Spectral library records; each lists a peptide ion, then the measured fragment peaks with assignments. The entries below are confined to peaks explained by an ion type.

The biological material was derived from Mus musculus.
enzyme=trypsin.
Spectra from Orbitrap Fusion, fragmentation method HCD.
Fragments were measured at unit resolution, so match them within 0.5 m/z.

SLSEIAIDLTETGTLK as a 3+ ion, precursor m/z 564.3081
MZ 129.11 i 13.33 label y1-H2O
MZ 147.10 i 10.33 label y1
MZ 173.16 i 100.00 label a2
MZ 201.15 i 50.34 label b2
MZ 260.14 i 10.44 label y2 or a3
MZ 375.12 i 11.46 label y7^2
MZ 401.20 i 20.36 label y4-NH3
MZ 417.14 i 14.20 label b4
MZ 418.28 i 17.10 label y4
MZ 519.28 i 45.51 label y5
MZ 530.33 i 18.77 label b5
MZ 583.25 i 23.07 label b6-H2O
MZ 601.37 i 23.05 label b6
MZ 602.32 i 10.75 label b6 isotope
MZ 648.41 i 60.11 label y6
MZ 649.32 i 16.00 label y6 isotope
MZ 714.49 i 9.62 label b7
MZ 749.39 i 80.62 label y7
MZ 750.53 i 34.59 label y7 isotope
MZ 829.37 i 21.41 label b8
MZ 830.45 i 11.19 label b8 isotope
MZ 862.54 i 25.68 label y8
MZ 863.48 i 8.67 label y8 isotope
MZ 977.47 i 44.36 label y9
MZ 978.44 i 18.79 label y9 isotope
MZ 1073.48 i 6.65 label y10-NH3
MZ 1090.61 i 11.36 label y10
MZ 1091.46 i 3.52 label y10 isotope
MZ 1161.63 i 16.41 label y11
MZ 1162.61 i 7.46 label y11 isotope
MZ 1274.79 i 2.27 label y12
Confidence in the match: secure, 99%